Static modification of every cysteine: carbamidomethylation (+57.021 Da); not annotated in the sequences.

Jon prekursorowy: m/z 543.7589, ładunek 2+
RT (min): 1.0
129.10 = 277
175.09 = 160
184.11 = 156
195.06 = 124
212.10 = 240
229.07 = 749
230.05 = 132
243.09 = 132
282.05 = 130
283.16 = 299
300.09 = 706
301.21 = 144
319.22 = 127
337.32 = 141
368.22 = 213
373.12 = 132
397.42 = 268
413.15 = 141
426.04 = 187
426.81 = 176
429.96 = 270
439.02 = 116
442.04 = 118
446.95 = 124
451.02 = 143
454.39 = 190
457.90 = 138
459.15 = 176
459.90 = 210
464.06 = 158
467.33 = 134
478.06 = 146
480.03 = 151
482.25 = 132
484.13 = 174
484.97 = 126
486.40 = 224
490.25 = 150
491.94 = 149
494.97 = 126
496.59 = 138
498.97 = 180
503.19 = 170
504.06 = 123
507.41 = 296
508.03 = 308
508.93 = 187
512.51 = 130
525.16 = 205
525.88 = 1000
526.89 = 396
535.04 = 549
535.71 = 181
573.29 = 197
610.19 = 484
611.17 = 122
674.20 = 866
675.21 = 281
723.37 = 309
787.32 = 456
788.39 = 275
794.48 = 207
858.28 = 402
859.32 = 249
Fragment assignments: 175.09 is y1, 212.10 is b2-17, 229.07 is b2, 282.05 is b3-18, 300.09 is b3, 413.15 is b4, 426.04 is y3, 535.04 is precursor-18^2, 573.29 is y4, 674.20 is y5, 675.21 is y5 iso1, 787.32 is y6, 788.39 is y6 iso1, 858.28 is y7, 859.32 is y7 iso1
Candidate: NNAITM(ox)NHR (prob. 0.99)
Formula: C42H71N17O15S | Calculated mass: 1085.5036 Da | Intensity explained: 36% | Backbone bonds with an ion: 6 of 8 | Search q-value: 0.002 | Observed mass: 1085.503 Da | Residues the ladder does not order: N7-H8

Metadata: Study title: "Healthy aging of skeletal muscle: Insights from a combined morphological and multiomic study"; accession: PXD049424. Species: Homo sapiens. Proteolytic enzyme: trypsin. The fragmentation method was HCD, and the measurements were made on Orbitrap Fusion Lumos. Fragment m/z values are accurate only to about 0.5.